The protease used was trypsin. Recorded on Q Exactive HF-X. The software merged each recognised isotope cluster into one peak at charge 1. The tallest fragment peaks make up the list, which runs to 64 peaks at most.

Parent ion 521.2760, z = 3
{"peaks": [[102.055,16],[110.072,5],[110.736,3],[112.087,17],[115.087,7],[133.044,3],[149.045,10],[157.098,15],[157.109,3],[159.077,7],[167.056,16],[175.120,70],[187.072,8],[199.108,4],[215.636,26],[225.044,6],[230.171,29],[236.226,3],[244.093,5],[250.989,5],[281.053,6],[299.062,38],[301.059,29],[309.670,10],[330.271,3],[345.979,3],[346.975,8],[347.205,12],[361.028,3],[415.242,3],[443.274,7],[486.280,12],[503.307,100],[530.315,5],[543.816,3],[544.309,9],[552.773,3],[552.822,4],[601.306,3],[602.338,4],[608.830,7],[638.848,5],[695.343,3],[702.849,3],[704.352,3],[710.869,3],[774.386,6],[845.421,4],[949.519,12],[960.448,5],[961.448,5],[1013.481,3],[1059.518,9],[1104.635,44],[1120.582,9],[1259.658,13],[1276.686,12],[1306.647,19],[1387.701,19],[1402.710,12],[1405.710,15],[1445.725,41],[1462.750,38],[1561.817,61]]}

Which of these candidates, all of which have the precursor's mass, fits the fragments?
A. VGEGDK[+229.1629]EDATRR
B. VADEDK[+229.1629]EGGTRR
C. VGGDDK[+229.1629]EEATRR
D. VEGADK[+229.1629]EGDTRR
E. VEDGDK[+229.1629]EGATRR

Choice A, VGEGDK[+229.1629]EDATRR. How many b and y ions does each candidate match? 11 for A, 5 for B, 7 for C, 6 for D and 5 for E.

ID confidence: firm, 99%
Fragment assignments: [(503.31, "y4"), (175.12, "y1"), (1561.82, "prec"), (1104.64, "y7"), (1445.73, "y11-NH3"), (1462.75, "y11"), (230.17, "intact tag"), (1387.70, "b11"), (112.09, "imm R-NH3"), (102.06, "imm E"), (157.10, "b2"), (1259.66, "y9-NH3"), (1276.69, "y9"), (486.28, "y4-NH3"), (309.67, "y5++"), (544.31, "y7-NH3++"), (1059.52, "b8"), (187.07, "int GE"), (159.08, "int GE-CO"), (244.09, "int GEG"), (638.85, "y9++"), (530.32, "int GDK[+229.1629]"), (602.34, "int DK[+229.1629]E"), (552.82, "y7++"), (157.11, "y1-H2O"), (601.31, "y5-NH3"), (415.24, "y3-NH3"), (543.82, "y7-H2O++")]